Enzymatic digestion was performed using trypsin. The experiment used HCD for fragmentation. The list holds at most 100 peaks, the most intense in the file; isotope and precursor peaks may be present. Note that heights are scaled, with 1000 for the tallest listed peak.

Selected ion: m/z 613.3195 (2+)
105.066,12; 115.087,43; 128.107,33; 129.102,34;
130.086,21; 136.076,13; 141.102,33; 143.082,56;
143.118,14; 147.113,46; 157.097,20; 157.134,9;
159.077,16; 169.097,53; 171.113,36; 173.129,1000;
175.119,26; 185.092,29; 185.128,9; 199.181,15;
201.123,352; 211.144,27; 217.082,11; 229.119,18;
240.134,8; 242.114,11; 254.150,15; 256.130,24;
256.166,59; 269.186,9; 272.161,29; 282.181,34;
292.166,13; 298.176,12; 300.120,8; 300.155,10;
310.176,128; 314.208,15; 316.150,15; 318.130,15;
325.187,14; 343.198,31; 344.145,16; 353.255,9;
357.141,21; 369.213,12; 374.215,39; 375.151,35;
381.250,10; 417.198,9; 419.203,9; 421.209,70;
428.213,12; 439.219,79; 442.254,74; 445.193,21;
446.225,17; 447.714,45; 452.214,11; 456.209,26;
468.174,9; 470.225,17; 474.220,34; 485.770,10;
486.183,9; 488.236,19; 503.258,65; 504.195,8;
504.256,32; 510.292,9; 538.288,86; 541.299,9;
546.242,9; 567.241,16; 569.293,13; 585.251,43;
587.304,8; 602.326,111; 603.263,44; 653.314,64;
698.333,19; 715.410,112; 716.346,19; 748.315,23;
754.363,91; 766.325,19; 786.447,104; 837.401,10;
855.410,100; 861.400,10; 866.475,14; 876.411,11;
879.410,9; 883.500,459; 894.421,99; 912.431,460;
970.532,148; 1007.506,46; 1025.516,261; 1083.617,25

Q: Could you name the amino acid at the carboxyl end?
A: K (lysine).

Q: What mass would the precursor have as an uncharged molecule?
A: Neutral mass: 1224.624 Da; formula: (m/z − 1.00728) × 2.

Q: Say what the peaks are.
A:
- a(2), 173.129
- y(8), 912.431
- b(2), 201.123
- y(9), 1025.516
- y(2), 310.176
- y(7), 855.410
- y(8)-H2O, 894.421
- y(6), 754.363
- y(4), 538.288
- y(3), 439.219
- y(3)-H2O, 421.209
- y(5), 653.314
- y(1), 147.113
- y(9)-H2O, 1007.506
- y(8)-H2O++, 447.714
- int. IG, 171.113
- int. GTTD, 375.151
- y(1)-H2O, 129.102
- int. IGT, 272.161
- y(1)-NH3, 130.086
- int. TDVE, 445.193
- int. VE, 229.119
- int. DVE, 344.145
- int. GT, 159.077
- b(3), 314.208
- int. TDV, 316.150
- int. IGT-H2O, 254.150
- int. TTD, 318.130
- int. IG-CO, 143.118
- y(2)-H2O, 292.166
- immonium Y, 136.076
- y(7)++, 428.213
- int. TD, 217.082
- y(7)-H2O, 837.401
- y(7)-H2O++, 419.203
- int. TTDV, 417.198
- int. TTD-H2O, 300.120

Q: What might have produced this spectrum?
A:
* SIIGTTDVEYK, near certain, 99%

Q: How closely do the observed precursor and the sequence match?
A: The calculated m/z comes out at 613.3192, for an error of +0.5 ppm.

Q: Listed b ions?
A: b2 and b3.